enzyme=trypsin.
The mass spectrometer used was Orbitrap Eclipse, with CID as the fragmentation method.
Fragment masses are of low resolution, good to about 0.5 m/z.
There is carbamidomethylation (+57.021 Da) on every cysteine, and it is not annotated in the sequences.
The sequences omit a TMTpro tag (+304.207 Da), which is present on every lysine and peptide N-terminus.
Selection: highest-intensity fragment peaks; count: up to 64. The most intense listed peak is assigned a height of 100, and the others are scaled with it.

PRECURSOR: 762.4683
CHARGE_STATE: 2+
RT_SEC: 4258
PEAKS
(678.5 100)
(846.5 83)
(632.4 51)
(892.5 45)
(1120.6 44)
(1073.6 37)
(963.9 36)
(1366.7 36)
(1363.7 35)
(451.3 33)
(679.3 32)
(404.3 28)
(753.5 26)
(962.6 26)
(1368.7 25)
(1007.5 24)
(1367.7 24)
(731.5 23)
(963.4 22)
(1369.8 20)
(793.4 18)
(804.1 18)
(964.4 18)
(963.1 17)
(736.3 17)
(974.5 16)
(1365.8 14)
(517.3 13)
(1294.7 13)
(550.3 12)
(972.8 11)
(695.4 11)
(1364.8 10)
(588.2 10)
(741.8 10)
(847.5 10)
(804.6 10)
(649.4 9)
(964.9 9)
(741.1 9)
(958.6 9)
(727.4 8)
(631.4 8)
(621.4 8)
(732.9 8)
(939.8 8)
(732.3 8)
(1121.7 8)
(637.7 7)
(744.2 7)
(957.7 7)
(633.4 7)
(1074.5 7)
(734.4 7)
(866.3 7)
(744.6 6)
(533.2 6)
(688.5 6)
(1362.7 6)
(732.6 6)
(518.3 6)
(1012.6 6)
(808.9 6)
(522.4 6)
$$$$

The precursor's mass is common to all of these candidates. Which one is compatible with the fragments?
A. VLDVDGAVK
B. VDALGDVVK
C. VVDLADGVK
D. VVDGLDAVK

A

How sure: confident, 99%
Peak labels:
m/z 404.3: b(1)+
m/z 451.3: y(1)+
m/z 517.3: b(2)+
m/z 533.2: y(2)-NH3+
m/z 550.3: y(2)+
m/z 621.4: y(3)+
m/z 632.4: b(3)+
m/z 633.4: b(3)+ M+1
m/z 678.5: y(4)+
m/z 731.5: b(4)+
m/z 753.5: parent-H2O++
m/z 793.4: y(5)+
m/z 846.5: b(5)+
m/z 847.5: b(5)+ M+1
m/z 892.5: y(6)+
m/z 974.5: b(7)+
m/z 1007.5: y(7)+
m/z 1073.6: b(8)+
m/z 1074.5: b(8)+ M+1
m/z 1120.6: y(8)+
m/z 1121.7: y(8)+ M+1